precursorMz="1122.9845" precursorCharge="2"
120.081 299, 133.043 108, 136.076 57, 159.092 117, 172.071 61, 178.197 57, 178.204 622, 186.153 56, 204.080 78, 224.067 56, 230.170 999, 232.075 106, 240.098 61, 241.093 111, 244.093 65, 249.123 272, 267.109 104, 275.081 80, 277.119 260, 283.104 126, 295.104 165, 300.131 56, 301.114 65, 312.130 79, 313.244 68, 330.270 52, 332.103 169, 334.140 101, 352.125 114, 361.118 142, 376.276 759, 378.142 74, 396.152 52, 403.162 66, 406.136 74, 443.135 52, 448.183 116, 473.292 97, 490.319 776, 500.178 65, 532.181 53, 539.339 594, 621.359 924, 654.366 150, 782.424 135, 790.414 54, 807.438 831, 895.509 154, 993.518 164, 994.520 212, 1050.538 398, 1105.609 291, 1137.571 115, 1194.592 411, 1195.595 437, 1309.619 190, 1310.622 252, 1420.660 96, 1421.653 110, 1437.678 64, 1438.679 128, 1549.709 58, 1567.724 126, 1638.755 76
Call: FEGNC[Carbamidomethyl]AEQDGSGWWMNK[TMT6plex]
Conf.: 99%
Modifications: carbamidomethylation on C5 and a TMT 6/10/11-plex tag on K17
Elemental formula: C94[13C]4H138N25[15N]O31S2
Precursor mass error: -1.0 ppm
Matched intensity: 69%
Protein: Fibrinogen gamma chain (Fgg, Q8VCM7)
Residues: 347-363
Order not shown by the fragments: F1-E2, C5-E7
Peak assignments: {"y1": 376.276, "y2": 490.319, "y3": 621.359, "y4": 807.438, "y5": 993.518, "y6": 1050.538, "y7": 1137.571, "y8": 1194.592, "y9": 1309.619, "y10": 1437.678, "b2": 277.119, "b3": 334.140, "b4": 448.183, "y2-NH3": 473.292, "y4-NH3": 790.414, "y10-NH3": 1420.660, "a2": 249.123, "internal GN": 172.071, "internal C[Carbamidomethyl]A-CO": 204.080, "internal C[Carbamidomethyl]A": 232.075, "internal QD": 244.093, "internal NC[Carbamidomethyl]": 275.081, "internal EGN-H2O": 283.104, "internal EGN": 301.114, "internal GNC[Carbamidomethyl]": 332.103, "internal C[Carbamidomethyl]AE": 361.118, "immonium F": 120.081, "immonium C(cam)": 133.043, "immonium W": 159.092, "whole tag": 230.170, "y8+i": 1195.595, "y9+i": 1310.622, "y10-NH3+i": 1421.653}

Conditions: The sample originates from Mus musculus. The sample: run type: fraction series; material: liver; genotype: Hlcs floxed; time: 24 h fasted; tmt mix: eGFP-injected control and iCre-injected Hlcs liver knockout; fraction: 16. The enzyme used for digestion was trypsin. Which instrument and fragmentation? Orbitrap Fusion Lumos and HCD.